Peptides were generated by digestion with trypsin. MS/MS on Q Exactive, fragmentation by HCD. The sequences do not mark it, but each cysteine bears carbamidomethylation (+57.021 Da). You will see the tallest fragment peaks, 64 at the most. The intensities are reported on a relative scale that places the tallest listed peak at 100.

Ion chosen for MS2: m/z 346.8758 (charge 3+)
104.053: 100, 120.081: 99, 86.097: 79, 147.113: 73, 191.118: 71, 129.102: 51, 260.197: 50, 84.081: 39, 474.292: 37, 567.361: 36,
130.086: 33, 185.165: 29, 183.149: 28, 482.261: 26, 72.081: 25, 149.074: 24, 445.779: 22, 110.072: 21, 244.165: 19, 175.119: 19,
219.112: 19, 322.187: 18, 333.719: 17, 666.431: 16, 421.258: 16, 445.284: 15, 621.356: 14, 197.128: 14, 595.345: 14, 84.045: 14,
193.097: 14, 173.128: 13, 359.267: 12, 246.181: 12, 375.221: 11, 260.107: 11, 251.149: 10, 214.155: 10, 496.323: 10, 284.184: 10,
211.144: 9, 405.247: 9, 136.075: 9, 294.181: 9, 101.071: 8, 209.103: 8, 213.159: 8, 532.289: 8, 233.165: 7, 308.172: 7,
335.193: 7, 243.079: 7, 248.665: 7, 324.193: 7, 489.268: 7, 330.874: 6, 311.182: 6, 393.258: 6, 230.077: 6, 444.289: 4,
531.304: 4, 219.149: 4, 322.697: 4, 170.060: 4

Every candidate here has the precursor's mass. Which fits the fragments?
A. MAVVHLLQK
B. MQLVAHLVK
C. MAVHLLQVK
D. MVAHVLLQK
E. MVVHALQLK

Answer: B

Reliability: near certain
Peak labels:
147.113  y1
246.181  y2
359.267  y3
496.323  y4
248.665  y4^2
567.361  y5
284.184  y5^2
666.431  y6
333.719  y6^2
260.107  b2
129.102  y1-H2O
130.086  y1-NH3
445.779  y8-NH3^2
243.079  b2-NH3
308.172  internal VAH
322.187  internal AHL
421.258  internal LVAH
72.081  V immonium
84.045  Q-NH3 immonium
84.081  K-NH3 immonium
86.097  L/I immonium
101.071  Q immonium
104.053  M immonium
110.072  H immonium